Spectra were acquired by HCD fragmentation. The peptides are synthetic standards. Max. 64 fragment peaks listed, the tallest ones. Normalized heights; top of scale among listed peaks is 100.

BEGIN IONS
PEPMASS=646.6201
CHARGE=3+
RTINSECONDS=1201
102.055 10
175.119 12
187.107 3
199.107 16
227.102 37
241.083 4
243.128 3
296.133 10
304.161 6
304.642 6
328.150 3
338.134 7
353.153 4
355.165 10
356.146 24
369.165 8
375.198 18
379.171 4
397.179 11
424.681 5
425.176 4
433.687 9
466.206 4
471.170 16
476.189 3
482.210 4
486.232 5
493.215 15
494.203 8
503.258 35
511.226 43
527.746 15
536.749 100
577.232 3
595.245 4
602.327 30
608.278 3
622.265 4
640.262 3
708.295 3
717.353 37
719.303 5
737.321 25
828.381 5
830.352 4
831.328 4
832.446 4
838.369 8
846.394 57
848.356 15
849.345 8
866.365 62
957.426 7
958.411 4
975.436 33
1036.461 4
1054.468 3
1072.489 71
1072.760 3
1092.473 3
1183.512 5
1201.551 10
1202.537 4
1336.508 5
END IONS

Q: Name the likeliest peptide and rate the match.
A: GTHTNPEEPEEDVQAER
Estimated probability: 99%

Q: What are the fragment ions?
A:
y_1: 175.12
y_2: 304.16
y_3: 375.20
y_4: 503.26
y_5: 602.33
y_6: 717.35
y_7: 846.39
y_8: 975.44
y_9: 1072.49
y_9 2+: 536.75
b_3: 296.13
b_4: 397.18
b_5: 511.23
b_6: 608.28
b_6 2+: 304.64
b_7: 737.32
b_7 2+: 369.17
b_8: 866.37
b_8 2+: 433.69
b_9 2+: 482.21
y_4-NH3: 486.23
y_4-H2O 2+: 243.13
y_7-H2O: 828.38
y_8-H2O: 957.43
y_8-NH3: 958.41
y_9-H2O: 1054.47
y_9-H2O 2+: 527.75
y_10-H2O: 1183.51
b_4-H2O: 379.17
b_5-H2O: 493.22
b_5-NH3: 494.20
b_7-H2O: 719.30
b_8-H2O: 848.36
b_8-NH3: 849.35
b_8-H2O 2+: 424.68
b_8-NH3 2+: 425.18
a_8: 838.37
int(PE-CO): 199.11
int(PE): 227.10
int(PEE-H2O): 338.13
int(PEE): 356.15
int(PEED): 471.17
imm(E): 102.06

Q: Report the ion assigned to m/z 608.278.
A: m/z 608.278 = b_6; the first 6 residues (GTHTNP), charge 1+.

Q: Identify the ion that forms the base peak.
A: m/z 536.749 is assigned as y_9 2+, that is, the last 9 residues (PEEDVQAER), charge 2+.

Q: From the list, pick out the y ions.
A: y1, y2, y3, y4, y5, y6, y7, y8 and y9.

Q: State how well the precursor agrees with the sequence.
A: The theoretical m/z is 646.6206, which gives an error of -0.7 ppm.